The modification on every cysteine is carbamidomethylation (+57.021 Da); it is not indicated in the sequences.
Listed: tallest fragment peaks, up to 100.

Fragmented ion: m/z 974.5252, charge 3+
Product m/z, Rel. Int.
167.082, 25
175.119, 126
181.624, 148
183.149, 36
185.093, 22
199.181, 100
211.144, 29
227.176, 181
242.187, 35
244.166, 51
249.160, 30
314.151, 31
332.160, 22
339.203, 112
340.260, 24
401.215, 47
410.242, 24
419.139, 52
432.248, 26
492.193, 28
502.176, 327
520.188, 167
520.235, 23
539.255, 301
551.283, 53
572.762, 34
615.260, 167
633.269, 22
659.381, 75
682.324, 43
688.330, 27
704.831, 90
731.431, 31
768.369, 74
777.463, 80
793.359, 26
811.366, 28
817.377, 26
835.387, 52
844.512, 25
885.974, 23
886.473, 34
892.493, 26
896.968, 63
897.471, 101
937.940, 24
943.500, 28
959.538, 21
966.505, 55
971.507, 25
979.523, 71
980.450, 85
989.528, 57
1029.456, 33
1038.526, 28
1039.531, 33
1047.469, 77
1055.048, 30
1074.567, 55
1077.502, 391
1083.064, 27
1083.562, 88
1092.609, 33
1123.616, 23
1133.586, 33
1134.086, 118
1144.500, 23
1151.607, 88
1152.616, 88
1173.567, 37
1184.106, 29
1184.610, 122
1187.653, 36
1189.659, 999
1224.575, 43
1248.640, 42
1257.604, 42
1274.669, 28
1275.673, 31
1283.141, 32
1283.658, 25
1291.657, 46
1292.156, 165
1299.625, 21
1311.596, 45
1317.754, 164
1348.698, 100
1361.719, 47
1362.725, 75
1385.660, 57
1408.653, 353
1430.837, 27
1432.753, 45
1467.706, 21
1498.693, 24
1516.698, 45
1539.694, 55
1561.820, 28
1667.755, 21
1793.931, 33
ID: no confident match
Observed mass: 2920.554 Da

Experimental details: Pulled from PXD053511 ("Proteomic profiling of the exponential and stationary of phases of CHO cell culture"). organism=Cricetulus griseus. Recorded for this sample: strain: CHO-K1GS (non-antibody producing); material: cell pellet; medium: CD FortiCHO with 4 mM L-glutamine; treatment: cycloheximide before harvest; dose: 100 µg/ml for 5 min; time: 96 h (exponential phase). Proteolysis: trypsin. Spectra from Orbitrap Eclipse, fragmentation method HCD.